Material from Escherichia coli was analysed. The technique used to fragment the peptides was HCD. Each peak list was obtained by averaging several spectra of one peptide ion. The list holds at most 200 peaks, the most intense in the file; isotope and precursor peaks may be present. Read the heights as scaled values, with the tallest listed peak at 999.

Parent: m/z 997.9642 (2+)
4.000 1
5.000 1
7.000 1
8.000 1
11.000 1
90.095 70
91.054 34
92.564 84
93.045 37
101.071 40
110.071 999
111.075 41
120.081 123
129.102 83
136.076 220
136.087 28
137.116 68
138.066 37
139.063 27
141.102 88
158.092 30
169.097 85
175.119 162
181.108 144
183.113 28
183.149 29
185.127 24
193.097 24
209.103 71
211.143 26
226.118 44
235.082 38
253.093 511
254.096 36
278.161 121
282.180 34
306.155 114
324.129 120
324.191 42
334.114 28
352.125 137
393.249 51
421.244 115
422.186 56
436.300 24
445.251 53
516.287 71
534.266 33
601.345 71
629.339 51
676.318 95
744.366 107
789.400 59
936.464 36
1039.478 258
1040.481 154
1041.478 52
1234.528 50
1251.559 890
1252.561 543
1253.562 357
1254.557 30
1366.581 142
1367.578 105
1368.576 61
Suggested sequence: Q(-17.03)VLPAHDPDCFLC(+57.02)AGNVR
How sure: secure, 99%
Chemical formula: C86H131N25O26S2
Monoisotopic mass: 1993.9139 Da
Intensity explained: 83%
Bonds covered: 11 of 17
Protein match: Galactose-1-phosphate uridylyltransferase (galT, P09148)
Residues: 43-60
Assigned peaks: H immonium 110.071; y11+ 1251.559; y11+ M+1 1252.561; int(HD) 253.093; y11+ M+2 1253.562; y9+ 1039.478; y1+ 175.119; y9+ M+1 1040.481; int(AH-CO) 181.108; y12+ 1366.581; F immonium 120.081; int(AHD) 324.129; b4+ 421.244; int(PAH) 306.155; b7+ 744.366; y12+ M+1 1367.578; y6+ 676.318; int(PA-CO) 141.102; int(PA) 169.097; y5+ 516.287; a6+ 601.345; int(AH) 209.103; y12+ M+2 1368.576; y7+ 789.400; y4+ 445.251; y9+ M+2 1041.478; a4+ 393.249; b6+ 629.339; y11-NH3+ 1234.528; b3+ 324.191; H immonium M+1 111.075; int(HD) M+1 254.096; y8+ 936.464; int(LPA) 282.180; y11+ M+3 1254.557; y1-NH3+ 158.092; int(LP-CO) 183.149; a2+ 183.113; int(LP) 211.143; b2-H2O+ 193.097